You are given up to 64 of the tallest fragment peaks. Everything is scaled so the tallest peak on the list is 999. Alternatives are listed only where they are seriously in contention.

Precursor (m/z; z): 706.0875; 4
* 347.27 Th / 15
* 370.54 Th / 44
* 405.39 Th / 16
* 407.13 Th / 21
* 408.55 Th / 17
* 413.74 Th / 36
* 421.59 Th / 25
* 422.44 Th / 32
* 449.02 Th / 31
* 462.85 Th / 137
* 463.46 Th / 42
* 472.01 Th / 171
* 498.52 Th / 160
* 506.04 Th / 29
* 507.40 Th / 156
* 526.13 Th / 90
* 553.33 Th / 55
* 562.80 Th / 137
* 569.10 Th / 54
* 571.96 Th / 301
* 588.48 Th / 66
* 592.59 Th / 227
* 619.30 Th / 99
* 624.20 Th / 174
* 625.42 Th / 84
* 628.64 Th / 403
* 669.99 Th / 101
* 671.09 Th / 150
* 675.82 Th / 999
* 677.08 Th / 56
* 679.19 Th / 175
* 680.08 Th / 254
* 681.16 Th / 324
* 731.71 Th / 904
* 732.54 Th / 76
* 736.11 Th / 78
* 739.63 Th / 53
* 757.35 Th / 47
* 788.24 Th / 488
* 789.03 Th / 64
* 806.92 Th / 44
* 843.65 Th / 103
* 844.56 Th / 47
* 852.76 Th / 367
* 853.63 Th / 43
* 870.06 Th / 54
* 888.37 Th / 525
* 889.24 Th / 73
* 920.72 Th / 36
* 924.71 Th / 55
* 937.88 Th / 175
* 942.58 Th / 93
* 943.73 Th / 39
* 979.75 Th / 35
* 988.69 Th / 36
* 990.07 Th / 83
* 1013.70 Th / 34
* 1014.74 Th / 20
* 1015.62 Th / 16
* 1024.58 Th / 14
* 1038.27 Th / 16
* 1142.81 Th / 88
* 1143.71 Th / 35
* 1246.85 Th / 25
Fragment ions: {"b7^2+": 422.44, "b8^2+": 472.01, "b9^2+": 507.40, "b10^2+": 571.96, "b11^2+": 628.64, "b12-H2O^2+": 669.99, "b12^2+": 679.19, "b13^2+": 736.11, "b7": 843.65, "b8-H2O": 924.71, "b8": 942.58, "b8 isotope": 943.73, "b9": 1013.70, "b9 isotope": 1014.74, "b10": 1142.81, "b10 isotope": 1143.71}
Potential peptides:
  AYHEQLTVAEITNAC[+57.0215]FEPANQM[+57.0215]VK [unlikely]
Precursor neutral mass: 2820.321 Da

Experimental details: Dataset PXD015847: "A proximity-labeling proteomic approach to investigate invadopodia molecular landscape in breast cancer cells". Source organism: Homo sapiens. Proteolysis: trypsin. The instrument used was LTQ Orbitrap Velos. Expect fragment mass errors of up to 0.5 m/z.